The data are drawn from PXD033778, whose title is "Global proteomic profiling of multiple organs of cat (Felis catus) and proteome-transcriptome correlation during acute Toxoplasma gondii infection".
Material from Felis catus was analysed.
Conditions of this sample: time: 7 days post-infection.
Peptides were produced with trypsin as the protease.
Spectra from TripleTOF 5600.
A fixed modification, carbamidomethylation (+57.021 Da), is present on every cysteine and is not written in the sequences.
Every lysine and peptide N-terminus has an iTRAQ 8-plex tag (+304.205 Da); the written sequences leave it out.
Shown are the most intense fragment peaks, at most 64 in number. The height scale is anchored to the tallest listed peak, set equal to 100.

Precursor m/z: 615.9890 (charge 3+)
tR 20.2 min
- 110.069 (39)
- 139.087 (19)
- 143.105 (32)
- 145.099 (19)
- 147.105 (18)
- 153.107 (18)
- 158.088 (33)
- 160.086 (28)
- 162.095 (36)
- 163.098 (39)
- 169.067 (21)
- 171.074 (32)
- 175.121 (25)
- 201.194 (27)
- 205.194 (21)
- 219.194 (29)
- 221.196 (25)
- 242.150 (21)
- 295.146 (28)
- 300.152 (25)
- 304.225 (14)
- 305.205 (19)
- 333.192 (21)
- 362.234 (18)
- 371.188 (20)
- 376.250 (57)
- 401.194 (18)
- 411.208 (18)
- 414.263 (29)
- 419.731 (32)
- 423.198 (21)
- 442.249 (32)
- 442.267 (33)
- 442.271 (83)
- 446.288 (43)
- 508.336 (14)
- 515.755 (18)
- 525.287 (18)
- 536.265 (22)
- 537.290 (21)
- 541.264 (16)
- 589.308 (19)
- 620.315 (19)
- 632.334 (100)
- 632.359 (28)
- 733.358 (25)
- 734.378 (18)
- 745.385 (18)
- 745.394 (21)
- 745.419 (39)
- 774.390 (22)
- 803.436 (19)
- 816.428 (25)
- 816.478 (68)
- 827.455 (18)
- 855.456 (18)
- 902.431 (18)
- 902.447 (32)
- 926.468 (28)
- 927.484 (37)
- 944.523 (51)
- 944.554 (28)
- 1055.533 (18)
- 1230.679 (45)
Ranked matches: {"HM[Oxidation]ANQQALGELSAR": "almost certain"}
Molecular formula: C69[13C]7H128N25[15N]O25S | Intensity explained: 32% | Bonds covered: 9 of 13 | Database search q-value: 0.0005 | From protein: Laminin subunit beta 2 (LAMB2, A0ABI8ASV9) | Protein positions: 1386-1399 | Species: Felis catus | Neutral mass: 1844.945 Da | Residues the ladder does not order: A3-N4, G9-L11, S12-A13
Marked peaks:
- 110.069 (39) imm H
- 139.087 (19) unknown
- 143.105 (32) unknown
- 145.099 (19) unknown
- 147.105 (18) unknown
- 153.107 (18) unknown
- 158.088 (33) unknown
- 160.086 (28) unknown
- 162.095 (36) unknown
- 163.098 (39) unknown
- 169.067 (21) unknown
- 171.074 (32) unknown
- 175.121 (25) y1
- 201.194 (27) unknown
- 205.194 (21) unknown
- 219.194 (29) unknown
- 221.196 (25) unknown
- 242.150 (21) internal ALG
- 295.146 (28) unknown
- 300.152 (25) unknown
- 304.225 (14) unknown
- 305.205 (19) unknown
- 333.192 (21) y3
- 362.234 (18) unknown
- 371.188 (20) unknown
- 376.250 (57) unknown
- 401.194 (18) unknown
- 411.208 (18) unknown
- 414.263 (29) unknown
- 419.731 (32) unknown
- 423.198 (21) unknown
- 442.249 (32) unknown
- 442.267 (33) unknown
- 442.271 (83) b1
- 446.288 (43) unknown
- 508.336 (14) unknown
- 515.755 (18) b6++
- 525.287 (18) unknown
- 536.265 (22) unknown
- 537.290 (21) unknown
- 541.264 (16) unknown
- 589.308 (19) b2
- 620.315 (19) y12-H2O++
- 632.334 (100) y6
- 632.359 (28) a3
- 733.358 (25) unknown
- 734.378 (18) unknown
- 745.385 (18) unknown
- 745.394 (21) unknown
- 745.419 (39) y7
- 774.390 (22) b4
- 803.436 (19) unknown
- 816.428 (25) unknown
- 816.478 (68) unknown
- 827.455 (18) unknown
- 855.456 (18) unknown
- 902.431 (18) unknown
- 902.447 (32) b5
- 926.468 (28) unknown
- 927.484 (37) y9-NH3
- 944.523 (51) y9
- 944.554 (28) unknown
- 1055.533 (18) y10-NH3
- 1230.679 (45) unknown